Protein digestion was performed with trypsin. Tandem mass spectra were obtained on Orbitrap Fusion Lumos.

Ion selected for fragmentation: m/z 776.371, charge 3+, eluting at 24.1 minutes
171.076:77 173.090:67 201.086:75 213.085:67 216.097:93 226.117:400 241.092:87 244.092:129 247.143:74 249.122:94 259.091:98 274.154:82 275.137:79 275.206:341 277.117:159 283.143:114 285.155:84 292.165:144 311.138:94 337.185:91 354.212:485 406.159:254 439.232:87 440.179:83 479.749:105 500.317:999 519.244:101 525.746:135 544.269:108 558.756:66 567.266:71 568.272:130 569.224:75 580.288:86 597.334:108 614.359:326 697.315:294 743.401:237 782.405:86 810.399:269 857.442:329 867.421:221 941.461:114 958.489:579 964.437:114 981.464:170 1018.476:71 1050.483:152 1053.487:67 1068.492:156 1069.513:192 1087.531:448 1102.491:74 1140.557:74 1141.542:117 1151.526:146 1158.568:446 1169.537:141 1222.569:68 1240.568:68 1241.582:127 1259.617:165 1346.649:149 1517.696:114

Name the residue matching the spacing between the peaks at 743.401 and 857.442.
The gap comes to 114.041. The residue that fits is asparagine (N), residue mass 114.043.

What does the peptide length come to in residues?
Number of residues: 20.

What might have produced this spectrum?
KYFEELGNSTAETNENPQKK - 0.99

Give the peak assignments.
173.09 is int TA; 201.09 is int AE; 216.10 is int TN; 226.12 is int PQ; 244.09 is int NE; 249.12 is int FE-CO; 259.09 is int EE; 274.15 is b2-H2O; 275.14 is b2-NH3; 275.21 is y2; 277.12 is int FE; 283.14 is int YF-CO; 285.16 is int LGN; 292.17 is b2; 311.14 is int YF; 354.21 is int PQK; 406.16 is int FEE; 439.23 is b3; 440.18 is int YFE; 479.75 is y8^2; 500.32 is y4; 519.24 is int FEEL; 525.75 is b9-H2O^2; 544.27 is y9^2; 568.27 is b4; 569.22 is int YFEE; 597.33 is y5-NH3; 614.36 is y5; 697.32 is b5; 743.40 is y6; 782.41 is a6; 810.40 is b6; 857.44 is y7; 867.42 is b7; 941.46 is y8-NH3; 958.49 is y8; 964.44 is b8-NH3; 981.46 is b8; 1018.48 is y18^2; 1050.48 is b9-H2O; 1068.49 is b9; 1069.51 is y9-H2O; 1087.53 is y9; 1140.56 is y10-H2O; 1141.54 is y10-NH3; 1151.53 is b10-H2O; 1158.57 is y10; 1169.54 is b10; 1222.57 is b11-H2O; 1240.57 is b11; 1259.62 is y11; 1346.65 is y12

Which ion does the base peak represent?
Identity of m/z 500.317: y4 - the last 4 residues (PQKK), charge 1+.